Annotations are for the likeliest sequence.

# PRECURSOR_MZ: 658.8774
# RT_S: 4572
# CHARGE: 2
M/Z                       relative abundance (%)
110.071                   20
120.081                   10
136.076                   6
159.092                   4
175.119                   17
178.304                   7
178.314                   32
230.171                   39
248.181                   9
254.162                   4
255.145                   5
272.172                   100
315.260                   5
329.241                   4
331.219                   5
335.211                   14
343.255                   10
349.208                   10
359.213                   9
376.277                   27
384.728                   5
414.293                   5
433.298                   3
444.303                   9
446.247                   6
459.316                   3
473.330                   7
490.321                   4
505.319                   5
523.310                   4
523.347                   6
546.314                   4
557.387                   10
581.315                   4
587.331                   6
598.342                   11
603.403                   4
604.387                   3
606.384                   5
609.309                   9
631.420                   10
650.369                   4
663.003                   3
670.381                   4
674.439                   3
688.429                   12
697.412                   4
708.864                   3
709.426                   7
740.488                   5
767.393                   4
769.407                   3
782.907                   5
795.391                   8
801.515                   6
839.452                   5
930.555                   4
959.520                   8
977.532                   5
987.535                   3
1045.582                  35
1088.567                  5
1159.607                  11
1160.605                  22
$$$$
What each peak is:
175.119	y1
230.171	tag ion
254.162	y2-H2O
255.145	y2-NH3
272.172	y2
315.260	a1
343.255	b1
444.303	b2
557.387	b3
650.369	precursor-NH3++
688.429	b4
801.515	b5
930.555	b6
1045.582	b7
Likeliest peptide: [TMT6plex]-LTIMIEDPR
Confidence in the match: 0.99
Error: +2.3 ppm
Matched intensity: 42%
Cleavages seen: 8 of 8
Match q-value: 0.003
Measured neutral mass: 1315.740 Da
Stretches of unproven order: none

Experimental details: The sample material stems from Arabidopsis thaliana. Recorded for this sample: strain: Col-4; material: seedlings; genotype: wild type; medium: half-strength Murashige and Skoog, 1% sucrose, agar; fraction: 5. The enzyme used for digestion was trypsin. The spectra come from Orbitrap Fusion Lumos, and fragmentation was by HCD.